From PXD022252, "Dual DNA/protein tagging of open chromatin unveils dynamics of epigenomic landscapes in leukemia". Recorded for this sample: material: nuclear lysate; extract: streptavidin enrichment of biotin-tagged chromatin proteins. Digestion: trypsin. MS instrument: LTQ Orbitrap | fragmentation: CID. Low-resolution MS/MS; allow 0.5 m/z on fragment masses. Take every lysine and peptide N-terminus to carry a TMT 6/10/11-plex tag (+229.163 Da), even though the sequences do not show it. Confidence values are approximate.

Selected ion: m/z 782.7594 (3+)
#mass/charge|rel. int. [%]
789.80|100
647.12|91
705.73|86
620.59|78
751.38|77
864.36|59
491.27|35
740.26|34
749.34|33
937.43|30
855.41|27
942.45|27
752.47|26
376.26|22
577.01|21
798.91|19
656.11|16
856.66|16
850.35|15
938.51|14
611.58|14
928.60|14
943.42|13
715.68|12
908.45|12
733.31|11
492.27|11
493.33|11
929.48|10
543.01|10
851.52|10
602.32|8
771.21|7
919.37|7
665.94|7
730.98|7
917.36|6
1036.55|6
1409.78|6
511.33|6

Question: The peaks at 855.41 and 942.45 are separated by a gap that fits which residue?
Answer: Difference 87.04, in line with serine (S) (residue mass 87.03).

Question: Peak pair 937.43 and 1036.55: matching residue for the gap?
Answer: The separation is 99.12, consistent with valine (V) at residue mass 99.07.

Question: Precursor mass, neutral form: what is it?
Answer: That works out to 2345.256 Da: (m/z − 1.00728) × 3.

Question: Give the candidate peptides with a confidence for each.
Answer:
#1 YVSYISPLSAVSVMEDK, probability 99%

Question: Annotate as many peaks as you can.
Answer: 376.26: y1 | 491.27: y2 | 577.01: b8++ | 602.32: y3-H2O | 611.58: b9-H2O++ | 620.59: b9++ | 647.12: b10-H2O++ | 656.11: b10++ | 705.73: b11++ | 733.31: y4-H2O | 749.34: b12++ | 751.38: y4 | 752.47: y4 iso1 | 798.91: b13++ | 850.35: y5 | 851.52: y5 iso1 | 855.41: b5 | 864.36: b14++ | 928.60: b15++ | 937.43: y6 | 938.51: y6 iso1 | 942.45: b6 | 943.42: b6 iso1 | 1036.55: y7 | 1409.78: b11

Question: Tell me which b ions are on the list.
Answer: b5, b6, b8, b9, b10, b11, b12, b13, b14 and b15.

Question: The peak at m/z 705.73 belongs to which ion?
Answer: Peak at m/z 705.73, assigned b11++: the first 11 residues (YVSYISPLSAV), charge 2+.